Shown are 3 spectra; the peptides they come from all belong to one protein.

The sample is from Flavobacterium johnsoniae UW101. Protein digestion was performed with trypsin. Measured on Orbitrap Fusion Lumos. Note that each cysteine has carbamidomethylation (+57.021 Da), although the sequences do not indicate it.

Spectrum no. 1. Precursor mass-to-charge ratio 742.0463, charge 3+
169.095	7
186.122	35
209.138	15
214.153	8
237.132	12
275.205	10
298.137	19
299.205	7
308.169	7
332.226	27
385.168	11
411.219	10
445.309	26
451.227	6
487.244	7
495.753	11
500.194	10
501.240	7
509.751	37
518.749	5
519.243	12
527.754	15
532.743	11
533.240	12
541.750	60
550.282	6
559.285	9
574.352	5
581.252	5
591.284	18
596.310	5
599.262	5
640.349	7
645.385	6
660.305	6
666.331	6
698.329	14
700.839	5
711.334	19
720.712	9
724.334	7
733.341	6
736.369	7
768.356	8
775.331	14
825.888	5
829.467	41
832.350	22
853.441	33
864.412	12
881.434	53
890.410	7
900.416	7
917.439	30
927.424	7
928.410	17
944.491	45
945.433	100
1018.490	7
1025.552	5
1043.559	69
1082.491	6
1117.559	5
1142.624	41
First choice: QIM(+15.99)RDN(+0.98)GIHVVDSPAEIGKK - confident, 98%
Peaks accounted for: 169.095 [PA internal] | 186.122 [GK internal] | 209.138 [HV-CO internal] | 214.153 [a2] | 237.132 [HV internal] | 275.205 [y2] | 298.137 [PAE internal] | 299.205 [IGK internal] | 308.169 [GIH internal] | 332.226 [y3] | 385.168 [SPAE internal] | 411.219 [PAEI internal] | 445.309 [y4] | 451.227 [HVVD internal] | 532.743 [b9-H2O++] | 533.240 [b9-NH3++] | 541.750 [b9++] | 574.352 [y5] | 591.284 [b10++] | 596.310 [b5-CH4SO] | 640.349 [y12++] | 645.385 [y6] | 660.305 [b5] | 698.329 [b12++] | 711.334 [b6-CH4SO] | 720.712 [prec-CH4SO+++] | 736.369 [prec-NH3+++] | 768.356 [b7-CH4SO] | 775.331 [b6] | 825.888 [b15++] | 829.467 [y8] | 832.350 [b7] | 881.434 [b8-CH4SO] | 890.410 [b16++] | 917.439 [a8] | 927.424 [b8-H2O] | 928.410 [b8-NH3] | 944.491 [y9] | 945.433 [b8] | 1018.490 [b9-CH4SO] | 1025.552 [y10-H2O] | 1043.559 [y10] | 1082.491 [b9] | 1117.559 [b10-CH4SO] | 1142.624 [y11]

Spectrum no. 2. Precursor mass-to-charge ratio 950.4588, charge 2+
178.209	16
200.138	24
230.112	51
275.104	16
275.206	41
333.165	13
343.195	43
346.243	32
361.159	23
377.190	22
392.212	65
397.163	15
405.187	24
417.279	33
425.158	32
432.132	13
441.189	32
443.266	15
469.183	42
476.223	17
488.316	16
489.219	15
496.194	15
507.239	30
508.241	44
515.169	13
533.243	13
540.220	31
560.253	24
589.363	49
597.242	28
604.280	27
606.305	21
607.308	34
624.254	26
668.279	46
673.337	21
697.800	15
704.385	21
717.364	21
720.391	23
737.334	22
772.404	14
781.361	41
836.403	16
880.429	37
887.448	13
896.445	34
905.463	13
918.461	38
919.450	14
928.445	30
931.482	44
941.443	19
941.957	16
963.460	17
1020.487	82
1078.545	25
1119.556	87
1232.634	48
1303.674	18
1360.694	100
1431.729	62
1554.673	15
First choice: (+26.02)-TM(+15.99)GHAGAIVGGSDDTAAAKK - probable, 85%; or anything else - unlikely, 15%
Peaks accounted for: 200.138 [AK internal] | 275.104 [b2] | 275.206 [y2] | 346.243 [y3] | 405.187 [b4-CH4SO] | 417.279 [y4] | 441.189 [a4] | 469.183 [b4] | 476.223 [b5-CH4SO] | 488.316 [y5] | 533.243 [b6-CH4SO] | 540.220 [b5] | 589.363 [y6] | 597.242 [b6] | 604.280 [b7-CH4SO] | 668.279 [b7] | 697.800 [b15-H2O++] | 704.385 [y7] | 717.364 [b8-CH4SO] | 781.361 [b8] | 880.429 [b9] | 918.461 [prec-CH4SO++] | 963.460 [y10] | 1020.487 [y11] | 1119.556 [y12] | 1232.634 [y13] | 1303.674 [y14] | 1360.694 [y15] | 1431.729 [y16] | 1554.673 [b17]

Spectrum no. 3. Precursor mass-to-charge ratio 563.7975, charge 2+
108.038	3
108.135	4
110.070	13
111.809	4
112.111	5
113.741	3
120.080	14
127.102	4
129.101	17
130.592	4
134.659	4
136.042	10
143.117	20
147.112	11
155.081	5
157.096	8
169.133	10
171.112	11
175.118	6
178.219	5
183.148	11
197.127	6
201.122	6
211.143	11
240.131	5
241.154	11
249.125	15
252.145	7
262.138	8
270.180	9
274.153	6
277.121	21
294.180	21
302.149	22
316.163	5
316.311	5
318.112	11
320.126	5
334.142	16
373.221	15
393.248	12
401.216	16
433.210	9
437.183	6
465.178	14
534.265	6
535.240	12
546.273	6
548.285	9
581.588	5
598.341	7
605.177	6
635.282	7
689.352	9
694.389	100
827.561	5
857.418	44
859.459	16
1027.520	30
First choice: VGIM(+31.99)PGFVFK - probable, 90%
Peaks accounted for: 120.080 [imm. F] | 129.101 [a2] | 147.112 [y1] | 157.096 [b2] | 270.180 [b3] | 294.180 [y2] | 302.149 [PGF internal] | 318.112 [M(+31.99)PG internal] | 334.142 [GIM(+31.99) internal] | 393.248 [y3] | 401.216 [PGFV internal] | 433.210 [b4] | 465.178 [M(+31.99)PGF internal] | 548.285 [PGFVF internal] | 694.389 [y6] | 857.418 [y7] | 1027.520 [y9]

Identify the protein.
Succinate--CoA ligase [ADP-forming] subunit alpha (sucD, A5FFV4).

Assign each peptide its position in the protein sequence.
VGIMPGFVFK (135-144), TMGHAGAIVGGSDDTAAAKK (245-264), QIMRDNGIHVVDSPAEIGKK (265-284).

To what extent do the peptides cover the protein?
Coverage = 50/290 residues = 17%.